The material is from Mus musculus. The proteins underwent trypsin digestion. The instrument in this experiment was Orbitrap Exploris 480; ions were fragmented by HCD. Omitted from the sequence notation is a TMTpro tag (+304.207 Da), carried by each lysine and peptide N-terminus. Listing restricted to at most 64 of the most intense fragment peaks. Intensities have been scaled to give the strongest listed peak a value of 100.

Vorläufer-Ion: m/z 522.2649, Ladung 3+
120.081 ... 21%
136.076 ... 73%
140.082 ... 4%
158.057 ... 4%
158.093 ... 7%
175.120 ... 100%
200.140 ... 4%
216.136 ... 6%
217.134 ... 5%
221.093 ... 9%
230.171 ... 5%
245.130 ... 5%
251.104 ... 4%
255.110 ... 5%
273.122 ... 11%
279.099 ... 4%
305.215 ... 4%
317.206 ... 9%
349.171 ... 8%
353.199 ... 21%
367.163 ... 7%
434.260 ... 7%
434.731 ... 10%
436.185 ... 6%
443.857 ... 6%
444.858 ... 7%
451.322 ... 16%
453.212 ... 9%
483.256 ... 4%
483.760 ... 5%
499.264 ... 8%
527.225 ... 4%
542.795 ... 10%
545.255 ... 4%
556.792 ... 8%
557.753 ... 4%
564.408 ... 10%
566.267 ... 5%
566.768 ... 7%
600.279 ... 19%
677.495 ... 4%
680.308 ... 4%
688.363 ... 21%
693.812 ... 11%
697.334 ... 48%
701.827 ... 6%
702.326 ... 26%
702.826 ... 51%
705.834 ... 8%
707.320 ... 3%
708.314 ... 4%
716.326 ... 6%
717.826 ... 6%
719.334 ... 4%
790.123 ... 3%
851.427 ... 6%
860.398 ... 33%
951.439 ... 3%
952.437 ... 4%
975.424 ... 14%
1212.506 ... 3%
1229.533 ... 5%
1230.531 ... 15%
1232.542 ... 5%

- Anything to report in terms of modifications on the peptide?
  Nope.

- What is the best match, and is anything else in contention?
    ERDYPFYDR, probability 0.99

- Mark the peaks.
  175.120  y1
453.212  y3
600.279  y4
697.334  y5
349.171  y5^2+
860.398  y6
975.424  y7
566.267  y8^2+
434.260  b1
353.199  b3^2+
434.731  b4^2+
483.256  b5^2+
556.792  b6^2+
158.093  y1-NH3
273.122  y2-NH3
436.185  y3-NH3
680.308  y5-NH3
557.753  y8-NH3^2+
688.363  b3-NH3
851.427  b4-NH3
217.134  int(PF-CO)
245.130  int(PF)
251.104  int(DY-CO)
279.099  int(DY)
120.081  immonium F
136.076  immonium Y
305.215  tag ion
483.760  b5^2+ iso1

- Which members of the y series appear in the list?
  y1, y3, y4, y5, y6, y7 and y8.

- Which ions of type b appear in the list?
  b1, b3, b4, b5 and b6.

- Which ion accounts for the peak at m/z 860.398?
  That's y6 at m/z 860.398, in other words the last 6 residues (YPFYDR), charge 1+.

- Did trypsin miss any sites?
  1, located after R2.